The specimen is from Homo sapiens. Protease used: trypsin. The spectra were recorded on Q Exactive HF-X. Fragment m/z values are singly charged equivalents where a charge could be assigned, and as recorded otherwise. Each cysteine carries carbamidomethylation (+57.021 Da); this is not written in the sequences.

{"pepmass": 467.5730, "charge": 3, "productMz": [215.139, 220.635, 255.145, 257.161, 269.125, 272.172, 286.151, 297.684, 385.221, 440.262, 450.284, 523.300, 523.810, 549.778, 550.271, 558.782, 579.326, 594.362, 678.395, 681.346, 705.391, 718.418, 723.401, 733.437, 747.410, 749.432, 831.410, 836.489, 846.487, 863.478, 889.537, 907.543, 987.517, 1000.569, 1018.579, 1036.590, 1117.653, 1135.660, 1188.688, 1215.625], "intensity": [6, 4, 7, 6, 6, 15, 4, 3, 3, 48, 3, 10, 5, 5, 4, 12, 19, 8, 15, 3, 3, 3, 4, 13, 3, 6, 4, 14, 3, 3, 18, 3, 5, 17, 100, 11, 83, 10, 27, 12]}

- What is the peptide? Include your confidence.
    GGAVERPLT(ph)PAPR	99%

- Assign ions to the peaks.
  m/z 272.172: y2 +PR
m/z 440.262: y4 +PA
m/z 220.635: y4(2+)
m/z 831.410: y7 +PLT(ph)
m/z 987.517: y8 +R
m/z 558.782: y9(2+) +E
m/z 1215.625: y10 +V
m/z 255.145: y2-NH3
m/z 523.300: y5-H3PO4
m/z 733.437: y7-H3PO4
m/z 889.537: y8-H3PO4
m/z 1018.579: y9-H3PO4
m/z 549.778: y9-H2O(2+)
m/z 550.271: y9-NH3(2+)
m/z 1117.653: y10-H3PO4
m/z 1188.688: y11-H3PO4
m/z 863.478: b9-H3PO4
m/z 286.151: int. ER
m/z 385.221: int. VER

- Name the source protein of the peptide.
  Trinucleotide repeat-containing gene 18 protein (TNRC18, O15417), residues 2138 to 2150.

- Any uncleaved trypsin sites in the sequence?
  No missed cleavages.

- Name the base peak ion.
  mz=1018.579; ion=y9-H3PO4; description=the last 9 residues (ERPLTPAPR), charge 1+ after loss of phosphoric acid

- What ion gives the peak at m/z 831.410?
  The signal at m/z 831.410 is annotated y7: the last 7 residues (PLTPAPR), charge 1+.